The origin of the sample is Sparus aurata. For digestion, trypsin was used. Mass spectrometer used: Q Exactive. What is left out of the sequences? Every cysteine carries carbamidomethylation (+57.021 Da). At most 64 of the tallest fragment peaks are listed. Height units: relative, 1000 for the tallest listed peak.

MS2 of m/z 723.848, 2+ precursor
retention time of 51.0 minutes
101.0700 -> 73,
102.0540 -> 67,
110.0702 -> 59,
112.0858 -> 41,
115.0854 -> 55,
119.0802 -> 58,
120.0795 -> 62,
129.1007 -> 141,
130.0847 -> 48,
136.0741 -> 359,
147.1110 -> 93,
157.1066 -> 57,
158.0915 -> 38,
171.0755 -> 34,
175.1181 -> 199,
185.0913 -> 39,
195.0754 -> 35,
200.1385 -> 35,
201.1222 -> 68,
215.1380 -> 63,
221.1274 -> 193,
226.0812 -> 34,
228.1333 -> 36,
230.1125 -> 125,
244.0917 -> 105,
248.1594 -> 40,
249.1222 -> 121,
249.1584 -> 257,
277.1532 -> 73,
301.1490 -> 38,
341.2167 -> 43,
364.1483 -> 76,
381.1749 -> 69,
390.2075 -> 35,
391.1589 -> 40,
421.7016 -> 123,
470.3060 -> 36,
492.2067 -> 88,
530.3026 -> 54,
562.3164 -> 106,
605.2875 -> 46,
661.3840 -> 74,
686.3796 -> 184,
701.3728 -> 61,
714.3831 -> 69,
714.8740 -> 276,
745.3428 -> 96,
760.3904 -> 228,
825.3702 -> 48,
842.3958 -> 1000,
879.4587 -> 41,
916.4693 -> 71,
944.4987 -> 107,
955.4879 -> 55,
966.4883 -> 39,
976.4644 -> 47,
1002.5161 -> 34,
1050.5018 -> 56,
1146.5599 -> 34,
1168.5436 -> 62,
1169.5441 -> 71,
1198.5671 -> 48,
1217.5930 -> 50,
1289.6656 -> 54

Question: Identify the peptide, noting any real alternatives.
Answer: TFDQLPPEESQR
Posterior probability: 99%

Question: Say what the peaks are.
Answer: 175.12 -> y1 | 390.21 -> y3 | 745.34 -> y6 | 842.40 -> y7 | 421.70 -> y7^2 | 955.49 -> y8 | 1198.57 -> y10 | 249.12 -> b2 | 364.15 -> b3 | 492.21 -> b4 | 605.29 -> b5 | 157.11 -> y1-H2O | 158.09 -> y1-NH3 | 825.37 -> y7-NH3 | 221.13 -> a2 | 391.16 -> int FDQ | 101.07 -> imm. Q | 102.05 -> imm. E | 112.09 -> imm. R-NH3 | 120.08 -> imm. F
Probably mixed in: RSLITDTEQNLR (2+, m/z 723.39): 470.31 -> b4 | 530.30 -> y4 | 686.38 -> b6 | 760.39 -> y6 | 916.47 -> b8 | 976.46 -> y8 | 1289.67 -> y11